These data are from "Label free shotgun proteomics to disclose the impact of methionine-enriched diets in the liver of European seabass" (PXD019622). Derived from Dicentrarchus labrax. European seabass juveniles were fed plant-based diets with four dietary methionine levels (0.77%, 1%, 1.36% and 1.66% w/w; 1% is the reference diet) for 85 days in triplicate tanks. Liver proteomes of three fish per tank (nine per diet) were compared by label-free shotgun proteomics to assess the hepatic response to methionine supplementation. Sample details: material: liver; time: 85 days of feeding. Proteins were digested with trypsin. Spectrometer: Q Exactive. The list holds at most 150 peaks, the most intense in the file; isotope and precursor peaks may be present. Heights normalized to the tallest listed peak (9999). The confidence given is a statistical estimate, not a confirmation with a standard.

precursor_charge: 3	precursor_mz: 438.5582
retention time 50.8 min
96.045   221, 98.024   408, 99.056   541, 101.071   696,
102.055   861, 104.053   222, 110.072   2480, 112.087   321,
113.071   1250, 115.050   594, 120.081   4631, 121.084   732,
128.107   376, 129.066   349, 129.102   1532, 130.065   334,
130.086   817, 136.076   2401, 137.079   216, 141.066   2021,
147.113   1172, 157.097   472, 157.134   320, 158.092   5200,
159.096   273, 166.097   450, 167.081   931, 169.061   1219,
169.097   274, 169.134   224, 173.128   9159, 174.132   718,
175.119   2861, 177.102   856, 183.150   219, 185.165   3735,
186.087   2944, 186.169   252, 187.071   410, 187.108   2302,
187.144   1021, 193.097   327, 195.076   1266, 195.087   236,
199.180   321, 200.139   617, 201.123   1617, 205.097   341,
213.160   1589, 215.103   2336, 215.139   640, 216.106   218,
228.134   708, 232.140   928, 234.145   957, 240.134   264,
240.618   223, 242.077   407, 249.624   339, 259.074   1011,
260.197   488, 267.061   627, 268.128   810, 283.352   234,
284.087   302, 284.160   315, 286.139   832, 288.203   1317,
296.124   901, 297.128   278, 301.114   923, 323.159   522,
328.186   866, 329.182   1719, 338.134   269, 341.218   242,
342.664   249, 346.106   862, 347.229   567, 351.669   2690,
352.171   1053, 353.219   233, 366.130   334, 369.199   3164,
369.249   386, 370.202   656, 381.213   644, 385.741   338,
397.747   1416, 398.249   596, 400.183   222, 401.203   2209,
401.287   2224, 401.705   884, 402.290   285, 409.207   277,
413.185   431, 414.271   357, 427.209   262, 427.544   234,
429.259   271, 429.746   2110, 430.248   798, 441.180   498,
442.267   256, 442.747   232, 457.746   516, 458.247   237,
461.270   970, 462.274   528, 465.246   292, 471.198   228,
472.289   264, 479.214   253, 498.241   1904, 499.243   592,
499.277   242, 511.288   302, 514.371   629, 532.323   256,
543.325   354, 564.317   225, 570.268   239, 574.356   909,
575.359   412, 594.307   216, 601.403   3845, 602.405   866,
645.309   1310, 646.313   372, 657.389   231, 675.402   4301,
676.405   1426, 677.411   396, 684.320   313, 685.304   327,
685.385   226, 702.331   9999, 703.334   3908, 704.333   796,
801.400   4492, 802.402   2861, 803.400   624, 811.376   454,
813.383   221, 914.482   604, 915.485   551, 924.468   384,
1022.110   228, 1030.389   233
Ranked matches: {"NADVIVGFEHGR": "99%"}
Modified residues: none; Chemical formula: C57H88N18O18; Precursor error: +0.3 ppm; Source protein: Bile salt export pump (LOC127378842, A0A8C4HBF1); Precursor neutral mass: 1312.653 Da; Order not fixed by the main ion series: N1-A2
Peak annotations: 102.055 E immonium; 110.072 H immonium; 112.087 R-NH3 immonium; 120.081 F immonium; 121.084 F immonium 13C; 158.092 a2; 159.096 a2 13C; 169.061 b2-NH3; 175.119 y1; 186.087 b2; 232.140 y2; 240.618 y4-H2O++; 249.624 y4++; 284.087 b3-NH3; 286.139 int. ADV; 301.114 b3; 323.159 y5++; 328.186 int. DVI; 342.664 y6-H2O++; 351.669 y6++; 352.171 y6++ 13C; 369.199 y3; 369.249 int. VIVG; 370.202 y3 13C; 400.183 b4; 401.203 y7++; 401.705 y7++ 13C; 457.746 y8++; 458.247 y8++ 13C; 471.198 int. GFEH; 498.241 y4; 499.243 y4 13C; 645.309 y5; 646.313 y5 13C; 684.320 y6-H2O; 685.304 y6-NH3; 702.331 y6; 703.334 y6 13C; 704.333 y6 13C2; 801.400 y7; 802.402 y7 13C; 803.400 y7 13C2; 914.482 y8; 915.485 y8 13C